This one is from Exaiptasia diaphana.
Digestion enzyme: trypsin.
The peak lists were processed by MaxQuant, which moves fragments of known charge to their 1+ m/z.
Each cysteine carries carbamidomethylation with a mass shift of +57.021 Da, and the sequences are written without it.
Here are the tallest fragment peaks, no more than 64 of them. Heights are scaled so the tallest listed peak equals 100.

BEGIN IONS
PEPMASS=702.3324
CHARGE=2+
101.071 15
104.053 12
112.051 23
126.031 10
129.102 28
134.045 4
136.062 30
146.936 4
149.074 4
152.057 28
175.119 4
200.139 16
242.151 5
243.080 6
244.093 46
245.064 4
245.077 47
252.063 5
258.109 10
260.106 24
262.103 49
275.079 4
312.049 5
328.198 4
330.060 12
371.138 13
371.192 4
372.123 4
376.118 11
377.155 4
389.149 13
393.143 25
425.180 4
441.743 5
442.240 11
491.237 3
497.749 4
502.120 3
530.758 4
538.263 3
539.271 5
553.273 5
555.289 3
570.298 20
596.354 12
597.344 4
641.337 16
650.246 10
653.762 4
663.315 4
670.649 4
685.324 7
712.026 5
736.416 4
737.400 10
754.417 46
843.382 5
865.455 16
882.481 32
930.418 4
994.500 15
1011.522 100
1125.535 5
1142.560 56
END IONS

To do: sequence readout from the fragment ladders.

The precursor ion (m/z 702.3324, charge 2+) has a neutral mass of 1402.650 Da.

y series, read from the C-terminus, beginning at water plus a proton (19.018):
y1 134.045: +115.027 = D
y2 262.103: +128.058 = Q
y3 393.143: +131.040 = M
y5 650.246: +257.103 = a gap that could be A + W, or C(+57.02) + P, or E + Q
From the end of the y ladder to the whole peptide (MH+): 753.41 = a stretch of undetermined residues

b series, N-terminal residue first, counted from a proton (1.007):
b2 200.139: +199.132 = a gap that could be A + K
b3 328.198: +128.059 = Q
b4 442.240: +114.042 = N
b5 570.298: +128.058 = Q
b6 641.337: +71.039 = A
b7 754.417: +113.080 = L/I
b8 882.481: +128.064 = Q
b9 1011.522: +129.041 = E
b10 1142.560: +131.038 = M
Last b -> MH+ - H2O (whole peptide): 243.09 = a gap that could be D + Q, or E + N, or G + W

These singly charged ions give only part of the sequence: <gap 199.132>QNQALQEMQD. Read L as L or I.

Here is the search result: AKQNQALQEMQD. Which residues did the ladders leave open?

AK weighs 199.132, for the gap of 199.132.
The whole peptide comes to 1402.651 Da, against 1402.650 measured.

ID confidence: confident, 99%
Assigned peaks:
101.071  Imm-Q
104.053  Imm-M
134.045  y(1)
200.139  b(2)
242.151  int. LQ
244.093  y(2)-H2O
245.077  y(2)-NH3
258.109  int. QE
260.106  int. MQ
262.103  y(2)
328.198  b(3)
371.138  int. QEM-H2O
371.192  int. LQE
376.118  y(3)-NH3
389.149  int. QEM
393.143  y(3)
441.743  b(8)^2
442.240  b(4)
497.749  b(9)-NH3^2
553.273  b(5)-NH3
570.298  b(5)
641.337  b(6)
650.246  y(5)
736.416  b(7)-H2O
737.400  b(7)-NH3
754.417  b(7)
865.455  b(8)-NH3
882.481  b(8)
994.500  b(9)-NH3
1011.522  b(9)
1125.535  b(10)-NH3
1142.560  b(10)